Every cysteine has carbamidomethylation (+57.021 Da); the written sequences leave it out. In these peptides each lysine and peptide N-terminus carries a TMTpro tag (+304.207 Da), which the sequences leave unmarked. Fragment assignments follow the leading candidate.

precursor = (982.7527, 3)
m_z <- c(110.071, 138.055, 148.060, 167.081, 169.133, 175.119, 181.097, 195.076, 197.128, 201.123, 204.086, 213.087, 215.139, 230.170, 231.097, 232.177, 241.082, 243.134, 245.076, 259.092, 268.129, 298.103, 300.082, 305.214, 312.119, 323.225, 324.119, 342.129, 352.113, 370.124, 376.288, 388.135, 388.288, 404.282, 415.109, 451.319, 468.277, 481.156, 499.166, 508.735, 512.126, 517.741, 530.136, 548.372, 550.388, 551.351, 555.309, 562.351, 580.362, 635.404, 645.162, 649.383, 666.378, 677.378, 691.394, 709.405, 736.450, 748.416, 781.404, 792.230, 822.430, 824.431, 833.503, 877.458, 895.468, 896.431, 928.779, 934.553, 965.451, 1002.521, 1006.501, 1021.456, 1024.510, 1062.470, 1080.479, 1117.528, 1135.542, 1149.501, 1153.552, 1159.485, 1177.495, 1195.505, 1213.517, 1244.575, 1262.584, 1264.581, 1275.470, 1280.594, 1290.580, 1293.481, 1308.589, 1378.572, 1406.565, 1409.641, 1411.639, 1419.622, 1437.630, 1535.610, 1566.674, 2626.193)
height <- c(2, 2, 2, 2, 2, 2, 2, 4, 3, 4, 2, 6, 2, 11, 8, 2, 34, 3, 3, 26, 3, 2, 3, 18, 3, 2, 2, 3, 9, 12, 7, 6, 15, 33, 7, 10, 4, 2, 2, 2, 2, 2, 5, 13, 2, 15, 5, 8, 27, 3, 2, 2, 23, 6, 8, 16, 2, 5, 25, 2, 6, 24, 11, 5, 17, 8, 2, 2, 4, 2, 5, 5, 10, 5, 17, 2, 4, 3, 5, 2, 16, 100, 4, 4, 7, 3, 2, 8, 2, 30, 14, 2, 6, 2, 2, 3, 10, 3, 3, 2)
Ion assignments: [(148.060, "y1"), (580.362, "y2"), (709.405, "y3"), (824.431, "y4"), (895.468, "y5"), (1024.510, "y6"), (1153.552, "y7"), (1411.639, "y9"), (404.282, "b1"), (551.351, "b2"), (666.378, "b3"), (781.404, "b4"), (896.431, "b5"), (1293.481, "b8"), (1406.565, "b9"), (1535.610, "b10"), (562.351, "y2-18"), (691.394, "y3-18"), (877.458, "y5-18"), (1006.501, "y6-18"), (1135.542, "y7-18"), (1264.581, "y8-18"), (965.451, "b6-98"), (1080.479, "b7-98"), (1195.505, "b8-98"), (1275.470, "b8-18"), (1308.589, "b9-98"), (1437.630, "b10-98"), (1566.674, "b11-98"), (376.288, "a1"), (1378.572, "a9"), (215.139, "int. IE-28"), (231.097, "int. EE-28"), (241.082, "int. EE-18"), (243.134, "int. IE"), (245.076, "int. DE"), (259.092, "int. EE"), (370.124, "int. EEE-18"), (388.135, "int. EEE"), (677.378, "int. DEK"), (748.416, "int. ADEK"), (305.214, "tag ion")]
Leading candidate: VFDDDS[Phospho]DDIEEEEEADEKE
Assignment confidence: 0.99
Other candidates: nothing close
PTMs: phosphorylation on S6
Chemical formula: C107[13C]14H183N22[15N]4O56P
Theoretical neutral mass: 2945.2360 Da
Explained intensity: 71%
Cleavages seen: 15 of 18
Measured neutral mass: 2945.236 Da
Order not shown by the fragments: S6-D8

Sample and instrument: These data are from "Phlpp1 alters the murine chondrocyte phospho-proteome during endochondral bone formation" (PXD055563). Sampled organism(s): Mus musculus. Recorded for this sample: material: chondrocytes; extract: phosphopeptide enriched (Fe-NTA); fraction: 03. The proteins had been digested by trypsin. Note that the instrument was Orbitrap Fusion Lumos.